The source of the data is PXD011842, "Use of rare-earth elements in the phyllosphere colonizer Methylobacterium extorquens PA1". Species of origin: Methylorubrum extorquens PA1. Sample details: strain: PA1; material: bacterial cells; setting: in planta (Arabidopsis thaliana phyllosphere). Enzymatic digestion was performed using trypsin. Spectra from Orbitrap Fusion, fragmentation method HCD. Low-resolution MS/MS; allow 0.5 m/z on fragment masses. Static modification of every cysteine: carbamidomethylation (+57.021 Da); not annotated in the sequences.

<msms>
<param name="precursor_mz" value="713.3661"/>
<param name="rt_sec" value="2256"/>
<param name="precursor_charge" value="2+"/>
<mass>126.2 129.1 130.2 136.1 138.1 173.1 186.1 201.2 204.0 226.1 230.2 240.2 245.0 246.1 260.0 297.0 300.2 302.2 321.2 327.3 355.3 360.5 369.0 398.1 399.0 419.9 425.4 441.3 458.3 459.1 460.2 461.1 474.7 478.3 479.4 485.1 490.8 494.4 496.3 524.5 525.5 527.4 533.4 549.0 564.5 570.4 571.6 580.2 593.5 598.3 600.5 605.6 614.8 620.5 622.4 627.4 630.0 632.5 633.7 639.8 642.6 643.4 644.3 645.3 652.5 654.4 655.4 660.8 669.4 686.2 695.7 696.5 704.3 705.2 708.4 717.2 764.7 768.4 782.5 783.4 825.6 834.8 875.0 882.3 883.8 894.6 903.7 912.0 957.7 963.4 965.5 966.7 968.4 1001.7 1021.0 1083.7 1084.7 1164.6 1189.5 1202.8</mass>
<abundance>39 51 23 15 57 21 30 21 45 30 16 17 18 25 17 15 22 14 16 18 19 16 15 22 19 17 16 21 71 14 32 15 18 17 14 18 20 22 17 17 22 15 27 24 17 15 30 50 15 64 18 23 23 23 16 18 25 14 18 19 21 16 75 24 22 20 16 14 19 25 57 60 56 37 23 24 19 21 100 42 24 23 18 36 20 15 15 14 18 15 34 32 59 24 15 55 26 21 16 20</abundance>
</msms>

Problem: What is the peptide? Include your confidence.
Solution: WRGLGPDGEPVSR (confidence 0.99)

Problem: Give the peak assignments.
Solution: 458.3 is y4, 644.3 is y6, 1083.7 is y11, 620.5 is y12 2+, 782.5 is b7, 968.4 is b9, 1164.6 is b11, 441.3 is y4-NH3, 496.3 is b4-NH3, 704.3 is p-H2O 2+, 459.1 is y4 M+1, 645.3 is y6 M+1, 783.4 is b7 M+1, 1084.7 is y11 M+1

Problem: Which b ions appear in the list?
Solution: b7, b9 and b11.

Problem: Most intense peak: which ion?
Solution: That peak, m/z 782.5, is b7: the first 7 residues (WRGLGPD), charge 1+.

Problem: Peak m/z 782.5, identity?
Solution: The signal at m/z 782.5 corresponds to b7, namely the first 7 residues (WRGLGPD), charge 1+.

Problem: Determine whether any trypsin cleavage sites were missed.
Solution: 1; cleavage was missed after R2.